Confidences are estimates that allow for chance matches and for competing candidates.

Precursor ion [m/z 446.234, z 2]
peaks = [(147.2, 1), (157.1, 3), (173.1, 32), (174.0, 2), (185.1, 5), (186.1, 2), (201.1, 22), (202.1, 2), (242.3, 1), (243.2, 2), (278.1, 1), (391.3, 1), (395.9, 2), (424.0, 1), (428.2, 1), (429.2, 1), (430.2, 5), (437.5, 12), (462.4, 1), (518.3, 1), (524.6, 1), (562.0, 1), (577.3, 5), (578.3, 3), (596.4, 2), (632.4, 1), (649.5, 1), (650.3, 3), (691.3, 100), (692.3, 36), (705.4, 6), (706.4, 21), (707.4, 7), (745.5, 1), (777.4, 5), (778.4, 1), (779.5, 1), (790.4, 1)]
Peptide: TVNDAIMK, probability 99%
Modified residues: none
Theoretical neutral mass: 890.4532 Da
Share of listed intensity explained: 72%
Bonds covered: 3 of 7
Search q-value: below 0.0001
Matched peaks:
173.1: a2
201.1: b2
430.2: b4
437.5: p-H2O^2+
577.3: y5
596.4: b6-H2O
691.3: y6
692.3: y6 13C

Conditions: Sample organism: Magallana gigas. Experimental condition: material: gill mitochondria; extract: phosphoprotein-enriched mitochondrial proteins. The protein sample was treated with trypsin for digestion. Fragment m/z values are accurate only to about 0.5.